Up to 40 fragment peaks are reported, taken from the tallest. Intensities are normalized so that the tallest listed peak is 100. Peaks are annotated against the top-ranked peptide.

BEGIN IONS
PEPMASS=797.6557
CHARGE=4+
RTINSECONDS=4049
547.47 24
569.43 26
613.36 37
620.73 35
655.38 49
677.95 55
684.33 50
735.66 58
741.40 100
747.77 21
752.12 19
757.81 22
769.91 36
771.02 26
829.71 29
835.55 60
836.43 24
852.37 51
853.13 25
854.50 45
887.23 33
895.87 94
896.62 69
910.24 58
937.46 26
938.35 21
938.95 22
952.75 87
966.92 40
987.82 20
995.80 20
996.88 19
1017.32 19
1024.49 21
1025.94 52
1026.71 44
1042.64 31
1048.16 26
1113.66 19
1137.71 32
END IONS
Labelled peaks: y5 (613.36) | y6 (741.40) | y8 (937.46) | y9 2+ (547.47) | y14 2+ (852.37) | y15 2+ (895.87) | y16 2+ (952.75) | y21 3+ (835.55) | b6 (684.33) | b9 (1024.49) | b10 (1137.71) | b18 2+ (1048.16) | y17 2+ or y26 3+ (1025.94)
Likeliest peptide: LLSQNQPS(fo)QIFLSM(ox)SDNFRPVQPLNNR (0.45) or (fo)-LLSQNQPSQIFLSM(ox)SDNFRPVQPLNNR (0.35) or LLS(fo)QNQPSQIFLSM(ox)SDNFRPVQPLNNR (0.05) or anything else (0.15)
The doubt is over which residue is modified.
Precursor neutral mass: 3186.594 Da

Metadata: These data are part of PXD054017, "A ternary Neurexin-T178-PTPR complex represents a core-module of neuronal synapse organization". The study covers Mus musculus and Rattus norvegicus. Sample details: material: brain membrane fraction; treatment: affinity purification with anti-NRX1-3; method: Orbitrap Elite, CID top10. Protease for the digest: trypsin. Fragmentation = CID. The fragment scans are low resolution (about ±0.5 m/z).